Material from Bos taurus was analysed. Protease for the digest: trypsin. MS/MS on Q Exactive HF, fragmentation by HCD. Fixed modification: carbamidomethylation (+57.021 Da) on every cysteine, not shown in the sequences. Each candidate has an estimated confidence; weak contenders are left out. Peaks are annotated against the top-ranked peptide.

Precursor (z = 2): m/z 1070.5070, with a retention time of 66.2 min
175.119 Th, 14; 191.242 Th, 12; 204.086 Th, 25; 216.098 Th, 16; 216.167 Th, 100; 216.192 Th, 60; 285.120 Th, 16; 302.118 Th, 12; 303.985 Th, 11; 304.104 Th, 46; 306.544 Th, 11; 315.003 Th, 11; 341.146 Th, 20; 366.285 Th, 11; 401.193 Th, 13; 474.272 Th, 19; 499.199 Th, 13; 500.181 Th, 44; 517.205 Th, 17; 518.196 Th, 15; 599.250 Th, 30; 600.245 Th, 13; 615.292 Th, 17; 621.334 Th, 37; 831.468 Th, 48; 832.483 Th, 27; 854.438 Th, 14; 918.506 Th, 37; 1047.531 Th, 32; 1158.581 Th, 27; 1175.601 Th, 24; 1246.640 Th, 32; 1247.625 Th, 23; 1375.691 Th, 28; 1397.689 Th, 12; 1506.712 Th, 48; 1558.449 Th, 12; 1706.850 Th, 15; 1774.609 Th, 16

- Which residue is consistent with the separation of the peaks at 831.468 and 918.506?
  Between the peaks lies a gap of 87.038, matching serine (S), for which the residue mass is 87.032.

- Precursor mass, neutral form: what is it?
  M = (m/z − 1.00728) × 2 = 2138.999 Da.

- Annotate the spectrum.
  * 474.272 = y4
* 621.334 = y5
* 831.468 = y7
* 918.506 = y8
* 1047.531 = y9
* 1175.601 = y10
* 1246.640 = y11
* 1375.691 = y12
* 1506.712 = y13
* 1706.850 = y15
* 216.098 = b2
* 1158.581 = y10-17
* 285.120 = b3-18
* 517.205 = b5-18
* 518.196 = b5-17

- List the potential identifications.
  QSSMTVMEAQESPLFNNVK
Probability correct: 0.99
Next best: nothing close

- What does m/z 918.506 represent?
  What appears at m/z 918.506 is y8, namely the last 8 residues (SPLFNNVK), charge 1+.

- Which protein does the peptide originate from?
  Vacuolar protein-sorting-associated protein 25 (VPS25, Q5E9A6), residues 46 to 64.

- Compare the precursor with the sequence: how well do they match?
  Theory gives m/z 1070.5061; the error is then +0.8 ppm.